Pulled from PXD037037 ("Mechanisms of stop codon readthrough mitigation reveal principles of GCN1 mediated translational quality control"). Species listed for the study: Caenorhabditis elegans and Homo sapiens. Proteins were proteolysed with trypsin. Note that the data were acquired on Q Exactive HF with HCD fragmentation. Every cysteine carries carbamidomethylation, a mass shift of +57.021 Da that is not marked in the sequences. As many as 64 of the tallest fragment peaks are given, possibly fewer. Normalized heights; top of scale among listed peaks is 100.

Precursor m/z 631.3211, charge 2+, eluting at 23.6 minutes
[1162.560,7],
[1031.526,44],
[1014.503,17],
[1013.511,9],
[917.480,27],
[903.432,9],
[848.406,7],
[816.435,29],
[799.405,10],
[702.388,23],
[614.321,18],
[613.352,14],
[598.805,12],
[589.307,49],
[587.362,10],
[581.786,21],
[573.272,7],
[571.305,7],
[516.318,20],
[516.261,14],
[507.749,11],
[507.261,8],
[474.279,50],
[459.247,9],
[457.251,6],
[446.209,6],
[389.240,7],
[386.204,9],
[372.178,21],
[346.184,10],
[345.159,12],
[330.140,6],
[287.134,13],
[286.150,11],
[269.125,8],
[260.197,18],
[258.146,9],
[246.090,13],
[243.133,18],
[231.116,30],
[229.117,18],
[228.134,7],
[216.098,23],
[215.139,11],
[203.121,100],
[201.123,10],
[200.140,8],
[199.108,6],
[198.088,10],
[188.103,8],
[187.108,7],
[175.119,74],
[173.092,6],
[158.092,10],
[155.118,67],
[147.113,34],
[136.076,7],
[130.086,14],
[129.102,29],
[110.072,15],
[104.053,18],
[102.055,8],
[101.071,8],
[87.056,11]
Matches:
- VMNTNIDGNRK: 0.99
Modified residues: none
Molecular formula: C50H88N18O18S
Theoretical neutral mass: 1260.6245 Da
Explained intensity: 62%
Cleavages seen: 8 of 10
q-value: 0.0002
From protein: Small ribosomal subunit protein uS13 (rps-18, O18240)
Residues the ladder does not order: G8-R10
Fragment assignments:
imm N: 87.056
imm M: 104.053
y1-H2O: 129.102
y1-NH3: 130.086
y1: 147.113
internal NT-CO: 188.103
internal NT-H2O: 198.088
internal NI-CO: 200.140
internal ID-CO: 201.123
a2: 203.121
internal NT: 216.098
internal NI: 228.134
internal ID: 229.117
b2: 231.116
internal MN: 246.090
y5-H2O²⁺: 286.150
internal NTN: 330.140
b3: 345.159
b4: 446.209
y4-NH3: 457.251
y8²⁺: 459.247
y4: 474.279
y9-H2O²⁺: 507.261
y9-NH3²⁺: 507.749
y9²⁺: 516.261
y10-NH3²⁺: 573.272
y10²⁺: 581.786
y5: 589.307
y6: 702.388
y7-NH3: 799.405
y7: 816.435
y8: 917.480
y9-H2O: 1013.511
y9-NH3: 1014.503
y9: 1031.526
y10: 1162.560